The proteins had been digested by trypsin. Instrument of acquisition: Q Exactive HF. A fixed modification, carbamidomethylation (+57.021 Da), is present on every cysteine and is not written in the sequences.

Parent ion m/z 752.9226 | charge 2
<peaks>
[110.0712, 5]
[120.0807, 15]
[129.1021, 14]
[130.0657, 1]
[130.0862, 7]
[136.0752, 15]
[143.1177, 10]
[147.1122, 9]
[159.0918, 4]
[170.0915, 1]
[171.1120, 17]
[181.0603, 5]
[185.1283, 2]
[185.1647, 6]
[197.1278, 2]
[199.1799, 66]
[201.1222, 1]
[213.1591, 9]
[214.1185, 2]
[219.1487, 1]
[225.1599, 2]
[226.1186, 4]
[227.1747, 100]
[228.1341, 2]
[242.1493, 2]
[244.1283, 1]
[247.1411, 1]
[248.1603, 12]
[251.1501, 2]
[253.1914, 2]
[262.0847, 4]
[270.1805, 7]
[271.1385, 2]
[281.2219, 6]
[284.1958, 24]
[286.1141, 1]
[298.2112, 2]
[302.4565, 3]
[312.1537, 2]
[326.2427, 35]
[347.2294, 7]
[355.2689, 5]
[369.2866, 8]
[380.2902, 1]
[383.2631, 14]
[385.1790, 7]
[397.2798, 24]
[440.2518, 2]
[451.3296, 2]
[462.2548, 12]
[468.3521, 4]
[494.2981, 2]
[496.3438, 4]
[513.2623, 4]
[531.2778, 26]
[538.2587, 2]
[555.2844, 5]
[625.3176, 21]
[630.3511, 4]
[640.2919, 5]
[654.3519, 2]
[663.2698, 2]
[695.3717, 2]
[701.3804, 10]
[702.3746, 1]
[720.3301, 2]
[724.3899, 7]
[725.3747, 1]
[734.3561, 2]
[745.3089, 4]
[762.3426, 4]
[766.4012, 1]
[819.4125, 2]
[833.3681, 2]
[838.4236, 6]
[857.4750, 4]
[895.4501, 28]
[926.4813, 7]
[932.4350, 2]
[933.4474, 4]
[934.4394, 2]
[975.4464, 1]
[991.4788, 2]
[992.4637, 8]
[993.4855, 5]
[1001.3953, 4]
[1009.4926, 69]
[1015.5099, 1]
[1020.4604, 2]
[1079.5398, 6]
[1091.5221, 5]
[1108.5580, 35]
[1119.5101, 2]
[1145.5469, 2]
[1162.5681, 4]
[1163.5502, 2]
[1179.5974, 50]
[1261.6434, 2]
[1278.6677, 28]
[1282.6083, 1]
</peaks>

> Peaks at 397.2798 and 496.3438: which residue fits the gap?
The gap comes to 99.0640. The residue that fits is valine (V), residue mass 99.0684.

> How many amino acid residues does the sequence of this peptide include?
The peptide has 14 residues.

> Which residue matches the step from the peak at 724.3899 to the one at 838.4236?
The observed gap, 114.0337, agrees with the residue mass of asparagine (N), 114.0429.

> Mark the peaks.
147.1122 y1 +K | 248.1603 y2 +T | 347.2294 y3 +V | 462.2548 y4 +D | 625.3176 y5 +Y | 724.3899 y6 +V | 838.4236 y7 +N | 895.4501 y8 +G | 1009.4926 y9 +N | 1108.5580 y10 +V | 1179.5974 y11 +A | 1278.6677 y12 +V | 227.1747 b2 +IL | 326.2427 b3 +V | 397.2798 b4 +A | 496.3438 b5 +V | 129.1021 y1-H2O | 130.0862 y1-NH3 | 991.4788 y9-H2O | 992.4637 y9-NH3 | 1162.5681 y11-NH3 | 1261.6434 y12-NH3 | 199.1799 a2 | 369.2866 a4 | 468.3521 a5 | 143.1177 internal-VA-CO | 171.1120 internal-VA | 185.1647 internal-LV-CO | 201.1222 internal-VT | 213.1591 internal-LV | 214.1185 internal-VN | 270.1805 internal-VAV | 271.1385 internal-VNG | 284.1958 internal-LVA | 286.1141 internal-NGN | 383.2631 internal-LVAV | 385.1790 internal-VNGN | 136.0752 imm(Y)

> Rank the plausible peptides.
- ILVAVNGNVYDVTK | 99%

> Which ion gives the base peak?
The annotation at m/z 227.1747 is b2, which stands for the first 2 residues (IL), charge 1+.

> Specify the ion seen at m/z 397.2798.
The peak at m/z 397.2798 is the ion b4, which here means the first 4 residues (ILVA), charge 1+.

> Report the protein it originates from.
Cytochrome b5 heme-binding domain-containing protein (A0A7M7Q521), residues 87 to 100.

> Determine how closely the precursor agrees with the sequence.
The theoretical m/z is 752.9221, which gives an error of +0.6 ppm.